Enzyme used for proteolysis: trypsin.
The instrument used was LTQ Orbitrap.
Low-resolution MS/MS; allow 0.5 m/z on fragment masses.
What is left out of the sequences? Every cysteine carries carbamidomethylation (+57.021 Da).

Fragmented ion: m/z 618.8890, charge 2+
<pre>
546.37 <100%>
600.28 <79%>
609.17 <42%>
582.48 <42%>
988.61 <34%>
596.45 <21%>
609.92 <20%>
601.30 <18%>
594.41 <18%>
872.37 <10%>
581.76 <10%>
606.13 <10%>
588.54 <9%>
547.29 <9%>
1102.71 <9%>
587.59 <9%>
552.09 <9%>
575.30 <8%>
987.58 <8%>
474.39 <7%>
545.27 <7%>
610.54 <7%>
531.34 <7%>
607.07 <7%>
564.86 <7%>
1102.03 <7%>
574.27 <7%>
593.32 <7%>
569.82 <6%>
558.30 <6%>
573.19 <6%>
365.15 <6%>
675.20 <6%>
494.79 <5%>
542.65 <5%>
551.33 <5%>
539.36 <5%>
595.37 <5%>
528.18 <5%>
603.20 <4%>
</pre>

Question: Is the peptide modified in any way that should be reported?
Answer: Yes, this peptide carries a heavy SILAC label on K1 and a heavy SILAC label on K11.

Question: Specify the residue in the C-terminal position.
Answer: That is lysine (K).

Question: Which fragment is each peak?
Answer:
mz,ion
365.15,y3 +VLK(+6.02)
593.32,y5 +LD
988.61,y9
494.79,y9++
1102.71,y10 +N
552.09,y10++
474.39,b4
545.27,b5 +A
872.37,b8 +VLD
575.30,y5-H2O
528.18,b5-NH3

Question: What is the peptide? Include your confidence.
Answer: K(+6.02)NPQAVLDVLK(+6.02) (99%)

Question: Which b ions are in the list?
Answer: b4, b5 and b8.

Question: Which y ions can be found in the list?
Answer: y3, y5, y9 and y10.

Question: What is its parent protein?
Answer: Serine/threonine-protein kinase PAK 2 (Pak2, Q8CIN4), residues 118 to 128 (other genes whose proteins hold it: 1).

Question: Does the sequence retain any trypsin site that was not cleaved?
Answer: Zero.